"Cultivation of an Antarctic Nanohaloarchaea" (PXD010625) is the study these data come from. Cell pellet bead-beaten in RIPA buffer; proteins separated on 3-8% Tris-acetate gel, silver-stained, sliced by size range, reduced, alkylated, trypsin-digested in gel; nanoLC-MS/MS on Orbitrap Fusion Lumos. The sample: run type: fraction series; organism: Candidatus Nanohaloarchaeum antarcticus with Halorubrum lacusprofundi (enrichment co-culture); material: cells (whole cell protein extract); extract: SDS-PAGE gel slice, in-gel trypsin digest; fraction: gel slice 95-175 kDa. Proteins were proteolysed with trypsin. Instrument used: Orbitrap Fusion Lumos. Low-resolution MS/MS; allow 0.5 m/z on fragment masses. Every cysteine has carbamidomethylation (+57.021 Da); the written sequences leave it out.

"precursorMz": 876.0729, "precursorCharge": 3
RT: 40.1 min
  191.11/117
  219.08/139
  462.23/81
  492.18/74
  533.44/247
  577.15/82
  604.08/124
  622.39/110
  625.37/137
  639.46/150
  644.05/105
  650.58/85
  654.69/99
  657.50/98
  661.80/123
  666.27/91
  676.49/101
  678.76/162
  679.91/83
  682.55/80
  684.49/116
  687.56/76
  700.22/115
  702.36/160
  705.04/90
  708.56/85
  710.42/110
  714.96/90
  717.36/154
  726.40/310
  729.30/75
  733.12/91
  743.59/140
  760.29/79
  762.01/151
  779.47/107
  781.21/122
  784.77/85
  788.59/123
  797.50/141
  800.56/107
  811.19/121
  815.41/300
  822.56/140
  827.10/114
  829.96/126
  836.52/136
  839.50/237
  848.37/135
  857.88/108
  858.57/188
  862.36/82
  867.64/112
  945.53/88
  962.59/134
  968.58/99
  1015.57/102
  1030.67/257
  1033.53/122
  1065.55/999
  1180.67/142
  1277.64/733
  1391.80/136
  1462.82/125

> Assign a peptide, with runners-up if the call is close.
SMASDPIIFAMANPDPEITYEDAK (confidence 0.99)

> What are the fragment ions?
{"a2": 191.11, "b2": 219.08, "y4": 462.23, "b5": 492.18, "y9^2": 533.44, "y5": 625.37, "y11^2": 639.46, "y12-H2O^2": 687.56, "b7": 702.36, "b14-H2O^2": 714.96, "y6": 726.40, "y14-H2O^2": 788.59, "b8-H2O or y14^2": 797.50, "b8": 815.41, "b16^2": 829.96, "y7": 839.50, "b9": 962.59, "y8": 968.58, "b10-H2O": 1015.57, "b10": 1033.53, "y9": 1065.55, "y10": 1180.67, "y11": 1277.64, "y12": 1391.80, "y13": 1462.82}

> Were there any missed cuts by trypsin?
No site was missed.

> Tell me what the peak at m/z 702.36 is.
The m/z 702.36 peak is b7, meaning the first 7 residues (SMASDPI), charge 1+.